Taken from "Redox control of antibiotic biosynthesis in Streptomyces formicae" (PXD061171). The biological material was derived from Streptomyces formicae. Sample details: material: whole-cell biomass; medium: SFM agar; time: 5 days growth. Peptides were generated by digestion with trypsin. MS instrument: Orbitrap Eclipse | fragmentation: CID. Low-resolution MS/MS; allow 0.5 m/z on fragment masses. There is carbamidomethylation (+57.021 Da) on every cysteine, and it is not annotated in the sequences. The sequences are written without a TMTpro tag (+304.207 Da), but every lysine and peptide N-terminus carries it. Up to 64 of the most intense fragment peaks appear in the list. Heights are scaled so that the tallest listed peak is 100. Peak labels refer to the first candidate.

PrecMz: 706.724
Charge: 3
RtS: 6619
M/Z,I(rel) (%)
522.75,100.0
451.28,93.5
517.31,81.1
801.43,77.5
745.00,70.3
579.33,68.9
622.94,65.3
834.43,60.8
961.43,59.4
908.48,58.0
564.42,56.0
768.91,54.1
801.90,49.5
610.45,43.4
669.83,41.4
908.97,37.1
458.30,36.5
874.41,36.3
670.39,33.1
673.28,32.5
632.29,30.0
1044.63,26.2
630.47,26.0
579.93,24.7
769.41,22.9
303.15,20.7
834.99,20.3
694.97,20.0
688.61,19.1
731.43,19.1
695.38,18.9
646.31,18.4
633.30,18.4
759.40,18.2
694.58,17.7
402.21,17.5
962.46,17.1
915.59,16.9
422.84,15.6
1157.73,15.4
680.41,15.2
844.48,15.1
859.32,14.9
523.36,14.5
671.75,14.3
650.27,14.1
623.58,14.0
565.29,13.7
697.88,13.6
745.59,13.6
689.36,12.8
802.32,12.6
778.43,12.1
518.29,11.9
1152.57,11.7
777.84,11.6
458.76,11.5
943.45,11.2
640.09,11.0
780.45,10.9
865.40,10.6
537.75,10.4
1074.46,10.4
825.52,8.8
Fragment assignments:
303.15 y2
402.21 y3
517.31 y4
518.29 y4 iso1
537.75 y9++
579.33 b8++
622.94 b9++
630.47 y5
680.41 b10++
694.58 y12++
731.43 b4
745.00 b11++
759.40 y6
801.43 b12++
844.48 b5
874.41 y7
908.48 b14++
915.59 b6
943.45 y8-H2O
961.43 y8
962.46 y8 iso1
1044.63 b7
1074.46 y9
1157.73 b8
Proposed sequence: LLAEIAELSDEIDVQR
Est. probability: 0.99
Not ruled out: -
Mods: only the fixed ones
Elemental formula: C86[13C]7H157N21[15N]2O32
Bond coverage: 11 of 15
Source protein: ATP synthase epsilon chain (atpC, A0A291QFD2)
Cleavage: one end was not made by the enzyme
Residues the ladder does not order: L1-E4, Q15-R16